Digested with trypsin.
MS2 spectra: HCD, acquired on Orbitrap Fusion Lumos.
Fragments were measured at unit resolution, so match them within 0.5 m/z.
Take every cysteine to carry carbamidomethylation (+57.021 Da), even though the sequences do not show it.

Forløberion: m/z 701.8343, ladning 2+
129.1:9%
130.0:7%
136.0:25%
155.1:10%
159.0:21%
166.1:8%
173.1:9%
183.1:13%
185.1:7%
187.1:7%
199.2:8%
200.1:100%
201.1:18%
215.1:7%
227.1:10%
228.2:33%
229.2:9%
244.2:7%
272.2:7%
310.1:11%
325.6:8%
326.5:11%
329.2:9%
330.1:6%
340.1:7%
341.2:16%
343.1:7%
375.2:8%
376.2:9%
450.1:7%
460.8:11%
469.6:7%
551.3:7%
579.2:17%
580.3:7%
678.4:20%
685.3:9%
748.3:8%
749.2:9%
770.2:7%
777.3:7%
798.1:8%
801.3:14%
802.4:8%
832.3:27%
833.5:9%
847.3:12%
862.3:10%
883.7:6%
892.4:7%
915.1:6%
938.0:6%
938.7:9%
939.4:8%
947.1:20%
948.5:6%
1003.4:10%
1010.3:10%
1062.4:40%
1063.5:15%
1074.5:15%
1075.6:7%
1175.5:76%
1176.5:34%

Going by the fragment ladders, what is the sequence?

In neutral form, the 2+ precursor at m/z 701.8343 has a mass of 1401.654 Da.

Series: y; read from: C-terminus; start: water plus a proton (19.018):
y1 166.1: +147.1 = F
y2 329.2: +163.1 = Y
y(n) 685.3: +356.1 = residues left unassigned
y(n) 832.3: +147.0 = F
y(n) 1062.4: +230.1 = possibly D + D, or E + T, or M + V
y(n) 1175.5: +113.1 = L/I
Spacing between the final y ion and MH+: 227.2 = possibly A + R, or K/Q + V, or L/I + N

b-ion series, N-terminus onward, starting at 1.007 (a proton):
b2 228.2: +227.2 = possibly A + R, or K/Q + V, or L/I + N
b3 341.2: +113.0 = L/I
b(n) 1003.4: +662.2 = residues left unassigned
b(n) 1074.5: +71.1 = A
From the last b ion to the whole peptide (MH+ - H2O): 310.2 = possibly F + Y, or M(+15.99) + Y

Between the cleavages of b 1003.4 and y 685.3, by the precursor mass: 285.0 = possibly E + R, or V + W

Partial sequence: <227.2>L<230.1>F<285.0>AYF. L stands for leucine or isoleucine, which have the same mass.

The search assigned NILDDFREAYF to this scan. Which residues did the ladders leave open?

The gap of 227.2 is NI, calculated 227.127.
The gap of 230.1 is DD, calculated 230.054.
The gap of 285.0 is RE, calculated 285.144.
Total: 1401.656 Da calculated, 1401.654 Da from the precursor.

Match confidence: 99%
Peak assignments: [(136.0, "immonium Y"), (166.1, "y1"), (200.1, "a2"), (228.2, "b2"), (329.2, "y2"), (341.2, "b3"), (343.1, "y5^2"), (685.3, "y5"), (832.3, "y6"), (833.5, "y6 13C"), (1003.4, "b8"), (1062.4, "y8"), (1063.5, "y8 13C"), (1074.5, "b9"), (1075.6, "b9 13C"), (1175.5, "y9"), (1176.5, "y9 13C")]